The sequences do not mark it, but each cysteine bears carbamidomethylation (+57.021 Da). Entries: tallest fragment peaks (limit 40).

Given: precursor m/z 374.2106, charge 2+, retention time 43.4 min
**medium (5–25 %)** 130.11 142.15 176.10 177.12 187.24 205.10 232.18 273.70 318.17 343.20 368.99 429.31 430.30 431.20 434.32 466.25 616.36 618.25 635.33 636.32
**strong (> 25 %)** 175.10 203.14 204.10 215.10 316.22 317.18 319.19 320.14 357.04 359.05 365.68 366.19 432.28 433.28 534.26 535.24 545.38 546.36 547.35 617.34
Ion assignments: 232.18 y2 +GR, 319.19 y3 +S, 432.28 y4 +I, 545.38 y5 +L, 616.36 y6 +A, 203.14 b2 +MA, 316.22 b3 +L, 429.31 b4 +I, 175.10 y1 or a2, 366.19 precursor-NH3^2+
Candidate peptides: {"MALISGR": "high"}
Modified residues: none | Elemental formula: C31H58N10O9S | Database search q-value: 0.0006 | From protein: Gfo/Idh/MocA-like oxidoreductase N-terminal domain-containing protein (AB1Y20_000186, A0AB34K8N8) | Location: 123-129 | Organism: Prymnesium parvum | Measured neutral mass: 746.407 Da | Order not shown by the fragments: G6-R7

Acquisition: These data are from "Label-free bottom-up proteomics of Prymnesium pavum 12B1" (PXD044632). Sample species: Prymnesium parvum. Recorded for this sample: strain: 12B1; material: lyophilized cell pellet; extract: tryptic peptides (urea/SDS lysate). enzyme=trypsin. MS instrument: Orbitrap Fusion | fragmentation: CID. The fragment scans are low resolution (about ±0.5 m/z).